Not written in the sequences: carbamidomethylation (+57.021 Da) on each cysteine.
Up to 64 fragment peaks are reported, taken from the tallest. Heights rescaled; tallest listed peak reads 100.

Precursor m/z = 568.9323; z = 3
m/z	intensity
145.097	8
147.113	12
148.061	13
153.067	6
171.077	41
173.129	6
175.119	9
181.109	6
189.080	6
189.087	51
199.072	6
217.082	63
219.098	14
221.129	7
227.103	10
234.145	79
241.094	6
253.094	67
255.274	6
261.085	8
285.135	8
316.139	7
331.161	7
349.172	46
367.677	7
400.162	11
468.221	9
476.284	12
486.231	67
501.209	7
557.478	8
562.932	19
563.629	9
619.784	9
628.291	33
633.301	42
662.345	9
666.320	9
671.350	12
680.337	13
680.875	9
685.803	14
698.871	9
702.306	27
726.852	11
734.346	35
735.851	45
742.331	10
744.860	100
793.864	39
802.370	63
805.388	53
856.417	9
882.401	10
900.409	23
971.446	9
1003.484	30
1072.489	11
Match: TDEERAPTATFHDSK
Posterior probability: 0.99
Other candidates: none close
PTMs: none
Monoisotopic mass: 1703.7751 Da
Precursor mass error: -0.0 ppm
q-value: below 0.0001
Protein match: WD repeat and FYVE domain-containing protein 2 (Wdfy2, Q8BUB4)
Position in protein: 352-366
Protein's organism: Mus musculus
Peak annotations:
y1: 147.113
a2: 189.087
b2-H2O: 199.072
b2: 217.082
y2: 234.145
internal HD: 253.094
internal FH: 285.135
b5 2+: 316.139
y3-H2O: 331.161
y3: 349.172
y6 2+: 367.677
internal FHD: 400.162
y4-H2O: 468.221
y4: 486.231
internal TFHD: 501.209
precursor-H2O 3+: 562.932
y5: 633.301
y12 2+: 680.337
b6: 702.306
y6: 734.346
y13-H2O 2+: 735.851
y13 2+: 744.860
y14-NH3 2+: 793.864
y14 2+: 802.370
y7: 805.388
b8-H2O: 882.401
b8: 900.409
b9: 971.446
y9: 1003.484
b10: 1072.489

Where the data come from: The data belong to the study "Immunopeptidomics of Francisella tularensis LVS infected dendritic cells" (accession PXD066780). Protease: none. The instrument used was Q Exactive.